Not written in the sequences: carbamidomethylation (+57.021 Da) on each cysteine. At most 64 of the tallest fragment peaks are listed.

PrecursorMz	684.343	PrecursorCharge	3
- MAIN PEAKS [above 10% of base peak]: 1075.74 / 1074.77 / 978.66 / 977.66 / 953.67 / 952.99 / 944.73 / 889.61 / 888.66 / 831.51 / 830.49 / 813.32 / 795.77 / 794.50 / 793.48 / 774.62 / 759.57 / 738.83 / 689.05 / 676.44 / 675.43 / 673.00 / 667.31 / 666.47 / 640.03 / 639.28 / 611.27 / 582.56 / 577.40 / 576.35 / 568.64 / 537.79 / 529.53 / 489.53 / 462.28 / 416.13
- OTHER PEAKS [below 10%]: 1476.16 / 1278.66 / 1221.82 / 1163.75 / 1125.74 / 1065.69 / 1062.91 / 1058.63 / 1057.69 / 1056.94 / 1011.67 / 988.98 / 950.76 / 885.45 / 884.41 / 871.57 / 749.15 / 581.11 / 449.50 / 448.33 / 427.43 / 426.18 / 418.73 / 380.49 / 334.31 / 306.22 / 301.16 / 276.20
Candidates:
1) RPDYINAFWNVVNWEK - 0.99
PTMs: none
Elemental formula: C97H135N25O25
Monoisotopic mass: 2050.0061 Da
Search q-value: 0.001
Protein: superoxide dismutase (sodA_2, A0A9P2YVB5)
Organism: Staphylococcus aureus
Neutral mass: 2050.007 Da
Peak assignments: 276.20 = y2; 380.49 = b6^2+; 416.13 = b7^2+; 462.28 = y3; 489.53 = b8^2+; 537.79 = y8^2+; 576.35 = y4; 577.40 = y4 M+1; 582.56 = b9^2+; 611.27 = y9^2+; 639.28 = b10^2+; 675.43 = y5; 676.44 = y5 M+1; 689.05 = b11^2+; 738.83 = b12^2+; 759.57 = b6; 774.62 = y6; 795.77 = b13^2+; 830.49 = b7; 831.51 = b7 M+1; 871.57 = y7-NH3; 888.66 = y7; 889.61 = y7 M+1; 952.99 = b15^2+; 977.66 = b8; 978.66 = b8 M+1; 1057.69 = y8-NH3; 1058.63 = y8-NH3 M+1; 1074.77 = y8; 1075.74 = y8 M+1; 1163.75 = b9; 1221.82 = y9

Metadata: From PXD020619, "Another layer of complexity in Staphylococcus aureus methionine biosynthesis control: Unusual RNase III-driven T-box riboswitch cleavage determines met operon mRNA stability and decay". Source organism: Staphylococcus aureus subsp. aureus str. Newman. The protease used was trypsin. Fragment tolerance: 0.5 m/z.